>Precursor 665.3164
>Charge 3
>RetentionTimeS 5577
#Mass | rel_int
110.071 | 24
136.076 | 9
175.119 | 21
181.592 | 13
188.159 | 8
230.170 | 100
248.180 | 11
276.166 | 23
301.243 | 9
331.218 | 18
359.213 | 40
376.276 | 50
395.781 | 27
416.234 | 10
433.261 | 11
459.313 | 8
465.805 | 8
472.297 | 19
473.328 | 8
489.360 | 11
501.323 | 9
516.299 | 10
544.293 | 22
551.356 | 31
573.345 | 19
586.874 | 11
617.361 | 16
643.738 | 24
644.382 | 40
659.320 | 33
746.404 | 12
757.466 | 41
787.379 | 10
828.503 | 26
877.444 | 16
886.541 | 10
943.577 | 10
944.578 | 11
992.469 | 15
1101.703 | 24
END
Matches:
1) (+229.16)-EGQDQSQDMELVETR 0.99
Monoisotopic mass: 1992.9261 Da; Error: +0.6 ppm; Explained intensity: 42%; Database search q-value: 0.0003; From protein: MHC class I antigen (SLA-2, A0A7R8RIF5); Precursor neutral mass: 1992.927 Da; Order not fixed by the main ion series: S6-Q7, L11-E13
Ion assignments:
175.119: y1
276.166: y2
617.361: y5
746.404: y6
877.444: y7
992.469: y8
359.213: b1
416.234: b2
544.293: b3
659.320: b4
787.379: b5
331.218: a1
516.299: a3
230.170: intact tag

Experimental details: Organism: Sus scrofa domesticus. The protease used was trypsin. These are HCD spectra acquired on Orbitrap Fusion Lumos.